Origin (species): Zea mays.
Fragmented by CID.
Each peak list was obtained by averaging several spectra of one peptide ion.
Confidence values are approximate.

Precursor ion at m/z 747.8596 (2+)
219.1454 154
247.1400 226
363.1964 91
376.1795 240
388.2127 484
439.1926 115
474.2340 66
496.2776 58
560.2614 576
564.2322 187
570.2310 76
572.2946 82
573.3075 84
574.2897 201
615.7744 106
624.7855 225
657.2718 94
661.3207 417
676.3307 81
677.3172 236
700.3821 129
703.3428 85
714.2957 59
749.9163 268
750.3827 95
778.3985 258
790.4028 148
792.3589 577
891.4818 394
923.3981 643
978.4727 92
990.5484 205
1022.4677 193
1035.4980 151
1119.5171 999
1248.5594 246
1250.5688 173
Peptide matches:
* FVEPVMMSWPGSK - firm
PTMs: none | Formula: C69H103N15O18S2 | Theoretical neutral mass: 1493.7047 Da
Marked peaks:
ion	m/z
y4	388.2127
y5 +W	574.2897
y6 +S	661.3207
y7 +M	792.3589
y8 +M	923.3981
y9 +V	1022.4677
y10 +P	1119.5171
y10^2+	560.2614
y11 +E	1248.5594
y11^2+	624.7855
b2 +FV	247.1400
b3 +E	376.1795
b5 +PV	572.2946
b6 +M	703.3428
y11-H2O^2+	615.7744
a2	219.1454